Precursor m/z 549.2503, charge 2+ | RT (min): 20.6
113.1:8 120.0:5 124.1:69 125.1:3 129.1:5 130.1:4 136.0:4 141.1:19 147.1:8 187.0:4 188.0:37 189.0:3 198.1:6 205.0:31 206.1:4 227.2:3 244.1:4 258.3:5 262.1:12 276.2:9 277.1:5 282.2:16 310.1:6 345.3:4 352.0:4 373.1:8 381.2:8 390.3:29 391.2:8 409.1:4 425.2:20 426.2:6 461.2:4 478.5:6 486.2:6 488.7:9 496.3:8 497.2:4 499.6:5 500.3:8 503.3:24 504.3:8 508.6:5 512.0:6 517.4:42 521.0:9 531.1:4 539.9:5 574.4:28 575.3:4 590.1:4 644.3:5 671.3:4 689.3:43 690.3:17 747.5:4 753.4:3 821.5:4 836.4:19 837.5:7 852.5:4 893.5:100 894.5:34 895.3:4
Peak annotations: y1+ at 147.1, y2+ at 276.2, y3+ at 390.3, y4+ at 503.3, y5+ at 574.4, y6+ at 689.3, y6++ at 345.3, y7+ at 836.4, y8+ at 893.5, y9++ at 521.0, b2+ at 205.0, b3+ at 262.1, b4+ at 409.1, y1-H2O+ at 129.1, y2-H2O+ at 258.3, y3-NH3+ at 373.1, y4-NH3+ at 486.2, y6-H2O+ at 671.3, b2-H2O+ at 187.0, b3-H2O+ at 244.1, a4+ at 381.2, immonium F at 120.0, y4+ 13C at 504.3, y5+ 13C at 575.3, y7+ 13C at 837.5, y8+ 13C at 894.5
Candidate: GM[Oxidation]GFDALNEK - 0.99
PTMs: oxidation on M2
Formula: C46H72N12O17S
Error: +0.1 ppm
Matched intensity: 53%
Backbone bonds with an ion: 9 of 9
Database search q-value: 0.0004
Protein: Chaperonin GroEL (groEL, B8I5W0)
Protein positions: 474-483
Taxon: Ruminiclostridium cellulolyticum
Residues whose order the peaks leave open: none

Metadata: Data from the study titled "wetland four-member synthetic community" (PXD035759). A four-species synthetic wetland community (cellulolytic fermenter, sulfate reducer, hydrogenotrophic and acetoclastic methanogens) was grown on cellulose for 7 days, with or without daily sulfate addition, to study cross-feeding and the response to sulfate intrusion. Sample conditions: organism: Ruminiclostridium cellulolyticum + Desulfovibrio vulgaris + Methanospirillum hungatei + Methanosaeta concilii; strain: H10 + Hildenborough + JF-1 + GP6; material: cells (quad-culture cell pellet); medium: modified VM medium with 10 g/L cellulose. The protein sample was treated with trypsin for digestion. Acquired on LTQ Orbitrap Elite with HCD. Fragment masses are of low resolution, good to about 0.5 m/z.